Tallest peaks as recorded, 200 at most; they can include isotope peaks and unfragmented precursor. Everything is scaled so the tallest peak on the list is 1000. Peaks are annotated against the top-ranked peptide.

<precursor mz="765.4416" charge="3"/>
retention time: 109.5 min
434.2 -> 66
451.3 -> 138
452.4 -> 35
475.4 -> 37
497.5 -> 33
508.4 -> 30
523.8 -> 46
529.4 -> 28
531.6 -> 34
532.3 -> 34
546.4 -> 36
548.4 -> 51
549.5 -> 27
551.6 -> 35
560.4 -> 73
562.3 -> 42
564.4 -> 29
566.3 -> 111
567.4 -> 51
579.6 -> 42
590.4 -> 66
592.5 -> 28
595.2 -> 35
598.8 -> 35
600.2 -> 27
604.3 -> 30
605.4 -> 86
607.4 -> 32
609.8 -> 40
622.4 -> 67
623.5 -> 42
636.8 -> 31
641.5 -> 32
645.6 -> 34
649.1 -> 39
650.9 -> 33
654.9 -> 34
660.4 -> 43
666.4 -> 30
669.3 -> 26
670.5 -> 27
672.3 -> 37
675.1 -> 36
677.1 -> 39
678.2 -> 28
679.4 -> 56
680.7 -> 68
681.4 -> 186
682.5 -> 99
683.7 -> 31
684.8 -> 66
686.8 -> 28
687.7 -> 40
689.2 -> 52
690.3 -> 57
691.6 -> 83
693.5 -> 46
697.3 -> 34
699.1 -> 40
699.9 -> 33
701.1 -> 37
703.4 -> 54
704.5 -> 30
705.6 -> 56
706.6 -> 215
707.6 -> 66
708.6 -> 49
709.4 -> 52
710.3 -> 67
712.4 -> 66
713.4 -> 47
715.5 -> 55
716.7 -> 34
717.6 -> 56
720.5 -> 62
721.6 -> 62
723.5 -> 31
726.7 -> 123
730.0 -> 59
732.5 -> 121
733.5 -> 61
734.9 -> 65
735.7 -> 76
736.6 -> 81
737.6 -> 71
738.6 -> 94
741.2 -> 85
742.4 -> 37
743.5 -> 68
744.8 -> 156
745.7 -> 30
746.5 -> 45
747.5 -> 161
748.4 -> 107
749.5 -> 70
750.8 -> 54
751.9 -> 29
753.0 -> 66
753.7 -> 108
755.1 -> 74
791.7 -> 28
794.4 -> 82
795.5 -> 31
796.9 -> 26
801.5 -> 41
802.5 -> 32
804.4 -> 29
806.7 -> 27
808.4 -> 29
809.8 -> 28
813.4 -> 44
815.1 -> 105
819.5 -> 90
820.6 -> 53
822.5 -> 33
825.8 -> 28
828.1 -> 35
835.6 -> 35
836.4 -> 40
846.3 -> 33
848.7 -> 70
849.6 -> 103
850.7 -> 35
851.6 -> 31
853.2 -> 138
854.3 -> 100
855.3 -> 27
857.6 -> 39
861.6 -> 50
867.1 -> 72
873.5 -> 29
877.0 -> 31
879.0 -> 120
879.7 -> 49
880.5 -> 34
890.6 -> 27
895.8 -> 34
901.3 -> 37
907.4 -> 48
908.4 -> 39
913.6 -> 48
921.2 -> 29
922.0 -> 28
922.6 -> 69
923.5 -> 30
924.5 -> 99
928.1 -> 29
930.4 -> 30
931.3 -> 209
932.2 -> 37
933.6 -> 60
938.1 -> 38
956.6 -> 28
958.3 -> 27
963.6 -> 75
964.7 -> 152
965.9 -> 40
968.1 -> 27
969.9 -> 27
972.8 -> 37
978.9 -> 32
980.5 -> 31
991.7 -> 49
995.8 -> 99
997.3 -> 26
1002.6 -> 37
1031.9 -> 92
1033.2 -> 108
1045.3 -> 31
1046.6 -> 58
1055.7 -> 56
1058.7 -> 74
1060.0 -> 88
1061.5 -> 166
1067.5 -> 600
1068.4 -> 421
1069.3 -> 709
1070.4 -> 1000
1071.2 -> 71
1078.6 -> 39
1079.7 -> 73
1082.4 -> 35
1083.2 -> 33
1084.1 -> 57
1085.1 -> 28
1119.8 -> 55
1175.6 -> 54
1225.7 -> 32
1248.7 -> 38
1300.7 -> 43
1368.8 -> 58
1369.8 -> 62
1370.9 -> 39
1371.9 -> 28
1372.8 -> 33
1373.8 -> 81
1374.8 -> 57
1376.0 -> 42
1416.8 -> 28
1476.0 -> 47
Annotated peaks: y(1) = 451.3; y(1) isotope = 452.4; b(2) = 562.3; y(2) = 607.4; y(9)++ = 681.4; y(10)++ = 738.6; b(4) = 819.5; b(4) isotope = 820.6; y(13)++ = 931.3; y(6) = 991.7; b(6) = 1046.6; b(7) = 1175.6
Proposed sequence: (+304.21)-EQWANLEQLSAIRK(+304.21) [90%]
Mods: a TMTpro tag on the N-terminus and a TMTpro tag on K14 | Calculated monoisotopic mass: 2293.3040 Da | Precursor mass error: -0.4 ppm | Share of listed intensity explained: 8% | Bond coverage: 9 of 13 | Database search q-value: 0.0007 | Source protein: Spectrin beta chain, non-erythrocytic 1 (SPTBN1, Q01082) | Neutral mass: 2293.303 Da | Order not shown by the fragments: W3-A4, L9-I12

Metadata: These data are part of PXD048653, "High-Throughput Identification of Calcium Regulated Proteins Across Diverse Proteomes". Origin (species): Homo sapiens. Experimental condition: strain: HEK293T; material: cell lysate, soluble fraction after heating; treatment: thermal gradient 42-62 °C (PISA); fraction: 2. Peptides were produced with trypsin as the protease. The instrument was Orbitrap Eclipse, and the fragmentation method was CID. Low-resolution MS/MS; allow 0.5 m/z on fragment masses.